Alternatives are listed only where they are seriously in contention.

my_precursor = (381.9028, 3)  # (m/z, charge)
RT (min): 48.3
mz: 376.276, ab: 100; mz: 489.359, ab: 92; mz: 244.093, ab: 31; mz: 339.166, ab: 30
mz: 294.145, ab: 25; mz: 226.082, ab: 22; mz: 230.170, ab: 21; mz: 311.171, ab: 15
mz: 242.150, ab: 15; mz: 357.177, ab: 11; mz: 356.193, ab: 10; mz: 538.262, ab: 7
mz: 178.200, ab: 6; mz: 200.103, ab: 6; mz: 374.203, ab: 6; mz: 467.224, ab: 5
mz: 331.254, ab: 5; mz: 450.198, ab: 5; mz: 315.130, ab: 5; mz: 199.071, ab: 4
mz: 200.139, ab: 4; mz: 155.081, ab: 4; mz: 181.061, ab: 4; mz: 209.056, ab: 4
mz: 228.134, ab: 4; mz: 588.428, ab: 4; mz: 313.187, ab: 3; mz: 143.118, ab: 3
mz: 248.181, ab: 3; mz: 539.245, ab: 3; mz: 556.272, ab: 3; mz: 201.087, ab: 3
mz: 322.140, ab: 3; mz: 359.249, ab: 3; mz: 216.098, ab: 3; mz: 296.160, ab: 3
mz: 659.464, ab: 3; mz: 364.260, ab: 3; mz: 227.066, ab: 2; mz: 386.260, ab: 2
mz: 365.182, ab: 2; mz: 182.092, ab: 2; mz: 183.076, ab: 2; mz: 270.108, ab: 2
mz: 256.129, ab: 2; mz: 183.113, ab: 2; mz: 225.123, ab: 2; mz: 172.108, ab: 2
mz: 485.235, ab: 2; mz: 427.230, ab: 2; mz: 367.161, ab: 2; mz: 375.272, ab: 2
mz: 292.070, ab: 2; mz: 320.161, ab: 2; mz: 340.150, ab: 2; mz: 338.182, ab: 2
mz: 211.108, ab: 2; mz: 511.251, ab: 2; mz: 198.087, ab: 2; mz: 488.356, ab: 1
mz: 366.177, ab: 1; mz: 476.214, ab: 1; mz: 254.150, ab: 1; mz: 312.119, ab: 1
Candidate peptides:
1. ENLQAVLK(+229.16) (confidence 99%)
Modifications: a TMT 6/10/11-plex tag on K8
Chemical formula: C48[13C]4H91N12[15N]O15
Monoisotopic mass: 1142.6862 Da
Precursor error: +0.3 ppm
Bonds covered: 6 of 7
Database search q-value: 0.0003
Labelled peaks:
172.108: QA-CO internal
200.103: QA internal
200.139: NL-CO internal
216.098: a2
226.082: b2-H2O
227.066: b2-NH3
228.134: NL internal
230.170: cleaved tag
242.150: LQ internal
244.093: b2
313.187: LQA internal
339.166: b3-H2O
340.150: b3-NH3
356.193: NLQ internal
357.177: b3
359.249: y1-NH3
376.276: y1
427.230: NLQA internal
467.224: b4-H2O
485.235: b4
489.359: y2
538.262: b5-H2O
539.245: b5-NH3
556.272: b5
588.428: y3
659.464: y4

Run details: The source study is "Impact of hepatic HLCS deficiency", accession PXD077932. The sample was sourced from Mus musculus. Cleaved with trypsin. The peptide ions were fragmented by HCD; the mass spectrometer was Orbitrap Fusion Lumos.